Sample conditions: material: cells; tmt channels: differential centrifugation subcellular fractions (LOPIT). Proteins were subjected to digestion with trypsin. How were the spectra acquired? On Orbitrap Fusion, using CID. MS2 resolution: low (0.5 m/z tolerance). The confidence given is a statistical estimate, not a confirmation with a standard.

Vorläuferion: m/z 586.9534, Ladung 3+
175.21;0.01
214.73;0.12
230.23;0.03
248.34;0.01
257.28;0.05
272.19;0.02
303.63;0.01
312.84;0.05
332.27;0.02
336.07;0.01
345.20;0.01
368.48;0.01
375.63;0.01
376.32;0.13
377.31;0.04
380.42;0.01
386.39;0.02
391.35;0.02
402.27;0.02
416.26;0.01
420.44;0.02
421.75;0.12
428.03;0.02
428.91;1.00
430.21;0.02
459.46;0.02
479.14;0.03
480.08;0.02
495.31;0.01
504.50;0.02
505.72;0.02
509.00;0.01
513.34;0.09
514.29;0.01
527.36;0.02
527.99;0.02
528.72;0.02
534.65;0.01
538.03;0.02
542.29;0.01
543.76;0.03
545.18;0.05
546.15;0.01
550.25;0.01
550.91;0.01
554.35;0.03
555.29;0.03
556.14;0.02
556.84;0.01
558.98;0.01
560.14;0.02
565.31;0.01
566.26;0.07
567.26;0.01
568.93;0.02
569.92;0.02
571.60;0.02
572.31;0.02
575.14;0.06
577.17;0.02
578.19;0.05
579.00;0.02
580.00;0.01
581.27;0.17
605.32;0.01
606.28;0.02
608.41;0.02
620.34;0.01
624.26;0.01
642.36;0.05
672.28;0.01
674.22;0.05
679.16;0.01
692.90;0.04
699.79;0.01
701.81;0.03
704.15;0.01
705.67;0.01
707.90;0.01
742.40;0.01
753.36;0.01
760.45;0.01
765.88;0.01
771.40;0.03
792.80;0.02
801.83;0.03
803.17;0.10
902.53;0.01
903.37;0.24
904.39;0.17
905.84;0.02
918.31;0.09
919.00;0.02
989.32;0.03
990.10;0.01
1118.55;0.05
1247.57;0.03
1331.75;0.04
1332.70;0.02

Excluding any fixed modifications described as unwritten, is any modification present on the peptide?
Yes, the peptide bears a TMT 6/10/11-plex tag on the N-terminus.

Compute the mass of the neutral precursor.
1757.838 Da, found by subtracting 1.00728 from the m/z and multiplying the difference by 3.

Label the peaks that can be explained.
- y3++ +PRR, 214.73
- y7++, 428.91
- b6, 903.37
- b10, 1331.75
- b5-NH3, 771.40
- prec-H2O+++, 581.27
- b6 iso1, 904.39
- b10 iso1, 1332.70

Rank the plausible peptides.
[+229.1629]-DNETVDPSEDPRR
Estimated confidence: confident, 99%

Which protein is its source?
Pre-mRNA-splicing factor cef-1 (PAPYR_7033, A0ABQ8UDV5), residues 88 to 100.

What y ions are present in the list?
y3 and y7.

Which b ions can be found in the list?
b6 and b10.